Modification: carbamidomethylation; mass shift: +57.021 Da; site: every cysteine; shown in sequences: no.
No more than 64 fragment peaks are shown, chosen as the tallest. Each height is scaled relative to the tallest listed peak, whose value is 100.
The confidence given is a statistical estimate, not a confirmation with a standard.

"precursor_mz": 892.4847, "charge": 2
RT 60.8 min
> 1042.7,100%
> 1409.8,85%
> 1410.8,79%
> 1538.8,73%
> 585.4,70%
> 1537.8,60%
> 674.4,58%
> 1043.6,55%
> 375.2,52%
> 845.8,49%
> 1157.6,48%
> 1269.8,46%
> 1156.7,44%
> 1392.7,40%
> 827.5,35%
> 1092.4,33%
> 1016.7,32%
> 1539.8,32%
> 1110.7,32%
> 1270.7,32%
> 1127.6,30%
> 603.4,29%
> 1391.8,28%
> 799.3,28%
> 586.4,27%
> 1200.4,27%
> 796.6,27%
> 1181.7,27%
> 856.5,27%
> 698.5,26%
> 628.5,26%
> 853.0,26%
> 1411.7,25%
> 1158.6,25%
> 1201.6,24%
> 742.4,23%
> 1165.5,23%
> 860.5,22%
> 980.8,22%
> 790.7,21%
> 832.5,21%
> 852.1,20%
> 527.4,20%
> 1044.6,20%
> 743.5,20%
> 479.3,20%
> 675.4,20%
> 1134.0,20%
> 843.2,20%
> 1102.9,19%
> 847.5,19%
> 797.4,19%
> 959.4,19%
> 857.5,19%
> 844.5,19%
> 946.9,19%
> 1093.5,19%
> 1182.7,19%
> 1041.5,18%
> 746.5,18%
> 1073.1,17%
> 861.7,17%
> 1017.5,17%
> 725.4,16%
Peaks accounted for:
375.2	y(3)
603.4	y(5)
674.4	y(6)
1042.7	y(10)
1156.7	y(11)
1269.8	y(12)
628.5	b(6)
742.4	b(7)
1110.7	b(11)
1181.7	b(12)
1409.8	b(14)
1537.8	b(15)
856.5	y(8)-H2O
725.4	b(7)-NH3
1391.8	b(14)-H2O
675.4	y(6) iso1
1043.6	y(10) iso1
1182.7	b(12) iso1
1270.7	y(12) iso1
1410.8	b(14) iso1
Best candidate: SVQSLLNPATVAEVKPM, probability 0.99
Modified residues: none
Error: -0.1 ppm
Bonds covered: 7 of 16
From protein: pyridoxal kinase (TCDM_01468, V5BPL8)
Position in protein: 284-300
Species: Trypanosoma cruzi
Observed mass: 1782.955 Da
Order not fixed by the main ion series: S1-L5, P8-V11, E13-V14, P16-M17

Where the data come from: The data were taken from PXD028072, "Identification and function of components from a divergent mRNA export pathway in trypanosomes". Organism(s): Trypanosoma cruzi Dm28c. Recorded for this sample: strain: Dm28c; genotype: wild type. Proteolysis was carried out with trypsin. The peptides were measured on LTQ Orbitrap XL ETD. Fragment masses are of low resolution, good to about 0.5 m/z.